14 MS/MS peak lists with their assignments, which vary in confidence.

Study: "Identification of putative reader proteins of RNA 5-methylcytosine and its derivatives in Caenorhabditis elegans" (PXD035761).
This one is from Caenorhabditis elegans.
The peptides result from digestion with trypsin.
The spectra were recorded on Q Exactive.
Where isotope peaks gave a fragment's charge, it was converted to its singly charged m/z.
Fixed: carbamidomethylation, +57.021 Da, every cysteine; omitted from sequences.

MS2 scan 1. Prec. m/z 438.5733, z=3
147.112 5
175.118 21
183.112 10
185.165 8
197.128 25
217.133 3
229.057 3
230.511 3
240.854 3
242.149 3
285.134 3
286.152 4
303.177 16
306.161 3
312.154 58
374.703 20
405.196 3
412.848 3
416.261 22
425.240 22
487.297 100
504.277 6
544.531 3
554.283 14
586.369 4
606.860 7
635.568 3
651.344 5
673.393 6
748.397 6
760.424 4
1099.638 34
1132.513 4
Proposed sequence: (+26.02)-VGELESSVALQR
Probability: 0.90
Other candidates: none found
Mass error: -0.5 ppm
Intensity explained: 65%
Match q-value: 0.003
From protein: AMPK1_CBM domain-containing protein (CELE_F46H5.7, H2L049)
Peak labels: 175.118 y1 +R, 303.177 y2 +Q, 416.261 y3 +L, 487.297 y4 +A, 586.369 y5 +V, 673.393 y6 +S, 760.424 y7 +S, 183.112 b2 +(+26.02)-VG, 312.154 b3 +E, 425.240 b4 +L, 554.283 b5 +E, 286.152 y2-NH3, 242.149 int LQ

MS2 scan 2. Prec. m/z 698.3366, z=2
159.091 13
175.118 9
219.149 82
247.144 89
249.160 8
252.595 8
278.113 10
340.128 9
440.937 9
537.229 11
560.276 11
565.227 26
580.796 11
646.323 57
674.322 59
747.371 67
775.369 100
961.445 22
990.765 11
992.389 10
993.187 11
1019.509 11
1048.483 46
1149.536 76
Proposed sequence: VFTSWTGGGAAAS(+27.99)R
Probability: 0.80
Other candidates: none found
Peak labels: 175.118 y1 +R, 560.276 y6, 674.322 y8 +GG, 775.369 y9 +T, 961.445 y10 +W, 1048.483 y11 +S, 1149.536 y12 +T, 247.144 b2 +VF, 219.149 a2, 159.091 imm W

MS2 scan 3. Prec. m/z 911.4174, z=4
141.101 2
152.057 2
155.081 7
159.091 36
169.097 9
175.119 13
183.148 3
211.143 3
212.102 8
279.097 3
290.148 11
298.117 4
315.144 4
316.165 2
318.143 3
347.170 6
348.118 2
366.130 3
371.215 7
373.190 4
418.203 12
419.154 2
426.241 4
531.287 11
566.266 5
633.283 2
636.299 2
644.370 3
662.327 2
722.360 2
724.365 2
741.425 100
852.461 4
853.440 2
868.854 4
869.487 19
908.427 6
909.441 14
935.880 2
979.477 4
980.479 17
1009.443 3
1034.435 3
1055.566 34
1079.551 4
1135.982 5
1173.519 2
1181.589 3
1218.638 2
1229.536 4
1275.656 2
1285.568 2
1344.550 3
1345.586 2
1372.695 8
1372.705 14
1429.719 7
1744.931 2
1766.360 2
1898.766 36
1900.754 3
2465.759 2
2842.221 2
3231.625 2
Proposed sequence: YGGRPSYGGGGYGN(+0.98)GGGYGYPAFGPGYWQPLIQDR
Probability: 0.85
Other candidates: none found
Formula: C168H224N44O49
Mass error: +0.4 ppm
Intensity explained: 75%
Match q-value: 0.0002
From protein: PERMeable eggshell (perm-4, O44144)
Peak labels: 175.119 y1 +R, 290.148 y2 +D, 418.203 y3 +Q, 531.287 y4 +I, 644.370 y5 +L, 741.425 y6 +P, 371.215 y6^2+, 869.487 y7 +Q, 1055.566 y8 +W, 1218.638 y9 +Y, 1275.656 y10 +G, 1372.705 y11 +P, 1429.719 y12 +G, 1009.443 b11, 1229.536 b13 +YG, 1344.550 b14 +N(+0.98), 1898.766 b20, 1135.982 b24^2+, 852.461 y7-NH3, 426.241 y7-H2O^2+, 1285.568 b27-H2O^2+, 141.101 int PA-CO, 155.081 int GP, 169.097 int PA, 183.148 int PL-CO, 211.143 int PL, 212.102 int GPG, 315.144 int WQ, 316.165 int PAF, 318.143 int GYP, 159.091 imm W

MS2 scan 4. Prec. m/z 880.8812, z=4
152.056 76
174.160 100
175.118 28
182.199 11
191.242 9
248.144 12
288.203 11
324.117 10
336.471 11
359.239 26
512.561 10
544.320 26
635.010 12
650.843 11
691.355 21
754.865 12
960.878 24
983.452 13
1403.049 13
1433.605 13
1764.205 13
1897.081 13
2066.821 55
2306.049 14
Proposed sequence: SKDERNEDEDDEQAEEFLELDYEM(+15.99)GQAIR with an M+1 precursor
Probability: 0.85
Other candidates: none found
Formula: C144H219N39O62S
Intensity explained: 33%
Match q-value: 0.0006
From protein: Nucleosome assembly protein 1-like 1 (nap-1, Q19007)
Peak labels: 175.118 y1 +R, 288.203 y2 +I, 359.239 y3 +A, 544.320 y5 +GQ, 691.355 y6 +M(+15.99), 983.452 y8 +YE, 2066.821 b17

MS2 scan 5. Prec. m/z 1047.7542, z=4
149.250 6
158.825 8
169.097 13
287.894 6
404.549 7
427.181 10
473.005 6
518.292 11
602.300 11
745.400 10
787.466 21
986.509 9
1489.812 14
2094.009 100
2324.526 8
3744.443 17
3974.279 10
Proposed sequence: SCIAGLPPVEEHM(+15.99)TFNPNADEPLYPAEEIYGIVGSNLK
Probability: 0.35
Other candidates: SCIAGLPPVEEHMTFNPNADEP(+15.99)LYPAEEIYGIVGSNLK 0.05; SCIAGLP(+15.99)PVEEHMTFNPNADEPLYPAEEIYGIVGSNLK 0.05; SCIAGLPP(+15.99)VEEHMTFNPNADEPLYPAEEIYGIVGSNLK 0.05
Localization is not certain.
Peak labels, assuming the first: 518.292 y5, 787.466 y8 +GIV, 1489.812 y14, 745.400 y14^2+, 602.300 b6, 427.181 int PAEE

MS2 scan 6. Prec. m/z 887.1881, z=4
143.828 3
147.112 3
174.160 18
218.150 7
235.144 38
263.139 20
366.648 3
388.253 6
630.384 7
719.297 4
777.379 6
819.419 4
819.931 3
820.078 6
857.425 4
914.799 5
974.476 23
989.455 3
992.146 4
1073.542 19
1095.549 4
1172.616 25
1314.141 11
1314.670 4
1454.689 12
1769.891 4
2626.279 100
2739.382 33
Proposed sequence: VYTSNNQLGGPEVMFRN(+0.98)GVTHAVVDNDLEGIAK
Probability: 0.70
Other candidates: VYTSNN(+0.98)QLGGPEVMFRNGVTHAVVDNDLEGIAK 0.10; VYTSN(+0.98)NQLGGPEVMFRNGVTHAVVDNDLEGIAK 0.10
From protein: Acetyl-CoA carboxylase (pod-2, H2L0M0)
Peak labels, assuming the first: 147.112 y1 +K, 218.150 y2 +A, 388.253 y4 +GI, 630.384 y6 +LE, 974.476 y9 +DND, 1073.542 y10 +V, 1172.616 y11 +V, 819.419 y16^2+, 2626.279 y25, 2739.382 y26 +L, 263.139 b2 +VY, 235.144 a2

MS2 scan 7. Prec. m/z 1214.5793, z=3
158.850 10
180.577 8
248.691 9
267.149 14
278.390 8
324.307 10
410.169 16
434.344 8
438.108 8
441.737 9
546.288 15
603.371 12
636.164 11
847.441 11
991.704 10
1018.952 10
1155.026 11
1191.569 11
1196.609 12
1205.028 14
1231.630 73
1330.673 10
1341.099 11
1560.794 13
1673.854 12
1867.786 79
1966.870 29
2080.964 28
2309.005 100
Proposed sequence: FFDVDAEQTRHQYDDVLNDVAAELEDETLLK with an M+3 precursor
Probability: 0.55
Other candidates: none found
Peak labels: 603.371 y5, 847.441 y7 +ED, 1231.630 y11, 410.169 b3 +FFD, 1867.786 b15, 1966.870 b16 +V, 2309.005 b19 +LND, 1155.026 b19^2+, 267.149 a2

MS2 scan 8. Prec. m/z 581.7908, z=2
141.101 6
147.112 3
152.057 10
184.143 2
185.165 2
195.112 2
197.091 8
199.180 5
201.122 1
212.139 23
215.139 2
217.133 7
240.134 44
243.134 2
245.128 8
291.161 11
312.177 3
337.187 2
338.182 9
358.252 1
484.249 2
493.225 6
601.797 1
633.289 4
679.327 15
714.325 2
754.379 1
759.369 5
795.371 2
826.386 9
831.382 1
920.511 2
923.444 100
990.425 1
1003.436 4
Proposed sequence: (+26.02)-VNPFVSSDSGK
Probability: 0.85
Other candidates: none found
Mass error: +0.4 ppm
Intensity explained: 76%
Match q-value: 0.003
From protein: Large ribosomal subunit protein uL24 (rpl-26, Q19869)
Peak labels: 147.112 y1 +K, 291.161 y3 +SG, 493.225 y5 +SD, 679.327 y7 +VS, 826.386 y8 +F, 923.444 y9 +P, 240.134 b2 +(+26.02)-VN, 337.187 b3 +P, 484.249 b4 +F, 212.139 a2, 217.133 int PF-CO, 245.128 int PF, 633.289 int PFVSSD

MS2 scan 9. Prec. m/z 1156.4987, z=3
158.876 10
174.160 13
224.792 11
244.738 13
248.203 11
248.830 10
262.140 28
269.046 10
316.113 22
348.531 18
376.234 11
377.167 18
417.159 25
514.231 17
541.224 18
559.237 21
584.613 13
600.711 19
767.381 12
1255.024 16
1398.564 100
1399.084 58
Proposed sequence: AATGEEISAEELGGADLHCGESGVTDYYAHN(+0.98)DK
Probability: 0.60
Other candidates: none found
Peak labels: 262.140 y2 +DK, 377.167 y3 +N(+0.98), 514.231 y4 +H, 1255.024 y23^2+, 1398.564 y26^2+ +SAE, 559.237 b6, 541.224 b6-H2O, 316.113 int GEE, 417.159 int TGEE

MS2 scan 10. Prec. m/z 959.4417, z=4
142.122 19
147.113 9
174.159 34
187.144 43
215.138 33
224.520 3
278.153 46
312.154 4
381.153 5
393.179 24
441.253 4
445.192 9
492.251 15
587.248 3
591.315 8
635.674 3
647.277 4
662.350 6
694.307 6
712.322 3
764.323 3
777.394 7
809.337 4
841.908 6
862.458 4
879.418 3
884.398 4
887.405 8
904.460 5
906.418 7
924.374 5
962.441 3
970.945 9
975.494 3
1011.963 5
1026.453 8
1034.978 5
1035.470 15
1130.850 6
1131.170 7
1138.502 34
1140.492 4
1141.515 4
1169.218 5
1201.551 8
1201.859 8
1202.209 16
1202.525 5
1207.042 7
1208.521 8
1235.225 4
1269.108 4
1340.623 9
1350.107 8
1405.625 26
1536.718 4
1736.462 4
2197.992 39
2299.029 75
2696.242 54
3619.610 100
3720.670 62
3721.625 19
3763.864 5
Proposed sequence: ITDDLEAHQDPSTLTEQEEQ(+0.98)RVCYAQNAVVDMK
Probability: 0.95
Other candidates: none found
Formula: C159H252N44O62S2
Mass error: +0.4 ppm
Intensity explained: 53%
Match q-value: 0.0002
From protein: Acetyl-CoA carboxylase (pod-2, H2L0M0)
Peak labels: 147.113 y1 +K, 278.153 y2 +M, 393.179 y3 +D, 492.251 y4 +V, 591.315 y5 +V, 662.350 y6 +A, 904.460 y8 +QN, 975.494 y9 +A, 777.394 y13^2+, 841.908 y14^2+ +Q(+0.98), 906.418 y15^2+ +E, 970.945 y16^2+ +E, 1034.978 y17^2+ +Q, 2197.992 y18 +E, 2299.029 y19 +T, 1026.453 y26^3+, 1130.850 y29^3+ +LEA, 1169.218 y30^3+ +D, 3721.625 y32 +TD, 215.138 b2 +IT, 445.192 b4 +DD, 1138.502 b10, 712.322 b13^2+ +PST, 1536.718 b14 +L, 1141.515 b20^2+, 1269.108 b22^2+ +RV, 962.441 y16-NH3^2+, 1340.623 y23-NH3^2+, 312.154 b3-H2O, 1405.625 b13-H2O, 187.144 a2, 381.153 int HQD

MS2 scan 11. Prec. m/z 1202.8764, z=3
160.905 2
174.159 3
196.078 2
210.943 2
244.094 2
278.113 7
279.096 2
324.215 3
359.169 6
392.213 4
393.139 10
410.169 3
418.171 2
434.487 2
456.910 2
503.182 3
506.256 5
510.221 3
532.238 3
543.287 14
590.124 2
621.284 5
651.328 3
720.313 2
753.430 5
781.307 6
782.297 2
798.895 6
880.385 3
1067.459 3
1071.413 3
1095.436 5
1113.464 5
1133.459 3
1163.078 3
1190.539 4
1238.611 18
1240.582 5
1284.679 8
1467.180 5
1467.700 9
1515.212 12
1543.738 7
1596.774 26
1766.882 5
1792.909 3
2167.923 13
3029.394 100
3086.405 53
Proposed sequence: GGYDQGPPEEVVLVGVFSHQCQDDIVCN(+0.98)NTSGK
Probability: 0.85
Other candidates: none found
Formula: C152H232N42O56S2
Mass error: +1.0 ppm
Intensity explained: 59%
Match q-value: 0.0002
From protein: Probable H/ACA ribonucleoprotein complex subunit 1-like protein (garr-1, Q9TYK1)
Peak labels: 392.213 y4, 506.256 y5 +N, 621.284 y6 +N(+0.98), 781.307 y7 +C, 880.385 y8 +V, 3029.394 y27, 1515.212 y27^2+, 3086.405 y28 +G, 278.113 b3 +GGY, 393.139 b4 +D, 1596.774 b16, 503.182 b5-H2O, 244.094 int DQ, 279.096 int YD

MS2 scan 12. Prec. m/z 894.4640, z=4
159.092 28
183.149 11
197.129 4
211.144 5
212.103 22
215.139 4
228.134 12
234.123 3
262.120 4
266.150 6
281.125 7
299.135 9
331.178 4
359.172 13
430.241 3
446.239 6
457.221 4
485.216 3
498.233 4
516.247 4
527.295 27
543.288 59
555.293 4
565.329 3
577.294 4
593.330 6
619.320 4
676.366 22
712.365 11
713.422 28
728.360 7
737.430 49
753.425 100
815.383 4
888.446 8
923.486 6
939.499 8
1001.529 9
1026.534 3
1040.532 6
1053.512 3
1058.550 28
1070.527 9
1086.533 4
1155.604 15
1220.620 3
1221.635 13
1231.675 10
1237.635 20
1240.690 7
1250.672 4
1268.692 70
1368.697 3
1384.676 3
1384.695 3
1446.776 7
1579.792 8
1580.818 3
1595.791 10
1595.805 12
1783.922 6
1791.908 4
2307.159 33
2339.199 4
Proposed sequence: KPTYSVPDLGPLPPASYPVPNFPNSWPLPP(+15.99)ASR
Probability: 0.35
Other candidates: KPTYSVPDLGPLPPASYPVPNFPNSWPLP(+15.99)PASR 0.25; KPTYSVPDLGPLPPASYPVPNFPNSW(+15.99)PLPPASR 0.05; KPTYSVPDLGPLPPASYPVPNFPNSWP(+15.99)LPPASR 0.05
Localization is not certain.
Peak labels, assuming the first: 446.239 y4, 543.288 y5 +P, 753.425 y7 +PL, 939.499 y8 +W, 1026.534 y9 +S, 1237.635 y11 +PN, 619.320 y11^2+, 1384.695 y12 +F, 1595.791 y14 +PN, 1791.908 y16 +PV, 2307.159 y21, 577.294 b5, 676.366 b6 +V, 888.446 b8 +PD, 1001.529 b9 +L, 1058.550 b10 +G, 1155.604 b11 +P, 1268.692 b12 +L, 1783.922 b17, 1040.532 b10-H2O, 1250.672 b12-H2O, 1240.690 a12, 183.149 int PL-CO, 197.129 int VP, 211.144 int PL, 212.103 int PN, 234.123 int NF-CO, 262.120 int NF, 266.150 int PPA, 281.125 int PNS-H2O, 299.135 int PNS, 359.172 int PNF, 485.216 int PNSW, 516.247 int PPASY, 555.293 int PVPNF, 593.330 int PDLGPL, 159.092 imm W

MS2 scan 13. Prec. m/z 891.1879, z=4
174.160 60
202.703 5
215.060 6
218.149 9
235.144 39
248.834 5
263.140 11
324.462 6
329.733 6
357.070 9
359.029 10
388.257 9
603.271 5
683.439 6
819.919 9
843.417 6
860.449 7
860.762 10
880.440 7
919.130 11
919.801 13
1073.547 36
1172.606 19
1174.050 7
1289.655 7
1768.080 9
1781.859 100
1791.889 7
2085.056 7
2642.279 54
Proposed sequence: VYTSNNQLGGPEVM(+15.99)FRN(+0.98)GVTHAVVDNDLEGIAK
Probability: 0.55
Other candidates: VYTSNNQLGGP(+15.99)EVMFRN(+0.98)GVTHAVVDNDLEGIAK 0.05
Localization is not certain.
Peak labels, assuming the first: 218.149 y2 +AK, 388.257 y4 +GI, 1073.547 y10, 1172.606 y11 +V, 843.417 y23^3+, 2642.279 y25 +GG, 919.130 y26^3+ +L, 263.140 b2 +VY, 235.144 a2

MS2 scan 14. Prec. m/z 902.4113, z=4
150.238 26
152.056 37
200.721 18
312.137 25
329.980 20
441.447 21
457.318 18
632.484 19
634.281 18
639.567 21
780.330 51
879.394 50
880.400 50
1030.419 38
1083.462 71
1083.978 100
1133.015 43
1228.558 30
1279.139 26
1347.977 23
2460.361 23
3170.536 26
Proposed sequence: GGYDQGPPEEVVLVGVFSHQCQDDIVCNNTSGK with an M+1 precursor
Probability: 0.60
Other candidates: none found
Peak labels: 780.330 y7, 879.394 y8 +V, 1083.462 y19^2+, 1133.015 y20^2+ +V, 1030.419 b10, 1228.558 b12 +VV, 880.400 y8 M+1